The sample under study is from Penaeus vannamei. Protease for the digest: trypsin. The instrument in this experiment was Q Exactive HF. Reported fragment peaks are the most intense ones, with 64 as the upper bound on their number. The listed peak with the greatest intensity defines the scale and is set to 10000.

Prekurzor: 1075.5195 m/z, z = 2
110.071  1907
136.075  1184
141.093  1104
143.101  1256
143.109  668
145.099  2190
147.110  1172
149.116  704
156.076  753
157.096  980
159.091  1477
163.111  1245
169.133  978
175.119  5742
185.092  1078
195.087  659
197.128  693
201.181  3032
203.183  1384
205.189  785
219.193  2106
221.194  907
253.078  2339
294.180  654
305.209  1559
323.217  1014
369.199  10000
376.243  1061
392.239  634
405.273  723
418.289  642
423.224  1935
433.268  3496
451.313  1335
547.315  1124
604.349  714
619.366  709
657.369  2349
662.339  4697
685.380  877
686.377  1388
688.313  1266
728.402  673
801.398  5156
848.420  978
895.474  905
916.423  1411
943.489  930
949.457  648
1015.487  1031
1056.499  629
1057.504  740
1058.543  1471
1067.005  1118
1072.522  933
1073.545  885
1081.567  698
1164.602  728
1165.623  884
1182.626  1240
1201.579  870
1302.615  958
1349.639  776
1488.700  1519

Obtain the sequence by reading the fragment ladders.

The precursor sits at m/z 1075.5195 with charge 2+, so the neutral mass is 2149.024 Da.

y ladder from the C-terminus, baseline water + proton = 19.018:
y1 175.119: +156.101 = R
y3 369.199: +194.080 = possibly G + H
y ion 688.313: +319.114 = an unresolved gap
y ion 801.398: +113.085 = L/I
y ion 916.423: +115.025 = D
y ion 1015.487: +99.064 = V
y ion 1201.579: +186.092 = W
y ion 1302.615: +101.036 = T
y ion 1488.700: +186.085 = W
Remaining mass between the last y ion and MH+: 661.33 = an unresolved gap

b ladder as read from the N-terminus, with a proton (1.007) as the base:
b1 433.268: +432.261 = Q with the terminal +304.21
b2 547.315: +114.047 = N
b3 662.339: +115.024 = D
b4 848.420: +186.081 = W
b5 949.457: +101.037 = T
b ion 1349.639: +400.182 = an unresolved gap

These singly charged ions give only part of the sequence: (+304.21)-QNDWTWVDL[319.114 Da][194.080 Da]R. Leu and Ile weigh the same, so both are written L.

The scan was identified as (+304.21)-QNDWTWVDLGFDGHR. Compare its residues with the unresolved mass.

Gap 319.114 -> GFD (319.117)
Gap 194.080 -> GH (194.080)
Calculated mass 2149.028 Da; observed 2149.024 Da.

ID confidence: secure
Assigned peaks:
m/z 175.119: y1
m/z 369.199: y3
m/z 688.313: y6
m/z 801.398: y7
m/z 916.423: y8
m/z 1015.487: y9
m/z 1201.579: y10
m/z 1302.615: y11
m/z 1488.700: y12
m/z 433.268: b1
m/z 547.315: b2
m/z 662.339: b3
m/z 848.420: b4
m/z 949.457: b5
m/z 1349.639: b8
m/z 405.273: a1
m/z 1067.005: prec-NH3++
m/z 195.087: internal GH
m/z 110.071: H immonium
m/z 159.091: W immonium